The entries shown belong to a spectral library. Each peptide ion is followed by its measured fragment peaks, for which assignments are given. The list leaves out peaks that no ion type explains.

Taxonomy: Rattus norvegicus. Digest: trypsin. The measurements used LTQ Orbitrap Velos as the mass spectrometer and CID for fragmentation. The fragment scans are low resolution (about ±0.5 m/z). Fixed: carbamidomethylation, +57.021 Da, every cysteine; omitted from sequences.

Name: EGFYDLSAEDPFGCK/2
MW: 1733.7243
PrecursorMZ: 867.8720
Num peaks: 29
479.20 117 b4-H2O
594.20 530 b5-H2O
595.36 230 b5-H2O M+1
608.32 585 y5
609.29 113 y5 M+1
612.27 102 b5
697.32 128 a6
723.37 550 y6
725.27 205 b6
726.34 80 b6 M+1
812.40 109 b7
852.42 486 y7
853.35 181 y7 M+1
858.99 266 precursor-H2O++
923.42 654 y8
924.41 362 y8 M+1
994.47 142 b9-H2O
995.51 66 b9-H2O M+1
1010.36 999 y9
1011.42 560 y9 M+1
1105.46 71 y10-H2O
1123.47 268 y10
1124.59 142 y10 M+1
1127.33 266 b10
1128.42 172 b10 M+1
1238.54 225 y11
1239.55 78 y11 M+1
1401.51 70 y12
1402.58 64 y12 M+1
Certainty: 99%